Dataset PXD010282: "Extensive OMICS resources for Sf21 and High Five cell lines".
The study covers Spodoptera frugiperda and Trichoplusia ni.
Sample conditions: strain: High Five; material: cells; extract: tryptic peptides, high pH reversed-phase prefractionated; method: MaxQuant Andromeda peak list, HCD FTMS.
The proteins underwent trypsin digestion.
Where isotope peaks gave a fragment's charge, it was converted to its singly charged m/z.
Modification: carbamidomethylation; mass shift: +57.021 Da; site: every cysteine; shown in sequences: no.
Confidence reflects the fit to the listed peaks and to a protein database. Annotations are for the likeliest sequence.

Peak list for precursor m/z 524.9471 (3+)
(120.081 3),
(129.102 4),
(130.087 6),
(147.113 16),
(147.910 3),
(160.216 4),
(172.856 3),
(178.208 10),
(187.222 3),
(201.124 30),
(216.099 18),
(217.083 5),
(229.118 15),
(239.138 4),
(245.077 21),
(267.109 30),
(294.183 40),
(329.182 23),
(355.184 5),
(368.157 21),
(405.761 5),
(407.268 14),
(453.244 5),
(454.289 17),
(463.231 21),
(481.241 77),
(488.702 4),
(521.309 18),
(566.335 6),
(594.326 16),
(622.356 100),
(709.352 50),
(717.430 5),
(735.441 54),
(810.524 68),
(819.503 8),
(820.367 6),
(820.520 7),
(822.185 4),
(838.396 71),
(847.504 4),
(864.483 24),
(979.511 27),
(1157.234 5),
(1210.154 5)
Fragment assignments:
- y1, 147.113
- y2, 294.183
- y3, 407.268
- y4, 521.309
- y5, 622.356
- y6, 735.441
- y7, 864.483
- y8, 979.511
- b2, 267.109
- b3, 368.157
- b4, 481.241
- b5, 594.326
- b6, 709.352
- b6^2, 355.184
- b7, 838.396
- y1-18, 129.102
- y1-17, 130.087
- y6-18, 717.430
- b4-18, 463.231
- a4, 453.244
- a5, 566.335
- int(LD-28), 201.124
- int(TN), 216.099
- int(DE-28), 217.083
- int(LD), 229.118
- int(DE), 245.077
- int(LTN), 329.182
- Imm-F, 120.081
Proposed sequence: HETLLDELTNIFK, secure, 99%
Elemental formula: C71H113N17O23 | Theoretical neutral mass: 1571.8195 Da | Precursor error: -0.0 ppm | Backbone bonds with an ion: 11 of 12 | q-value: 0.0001 | Observed mass: 1571.819 Da | Stretches of unproven order: H1-E2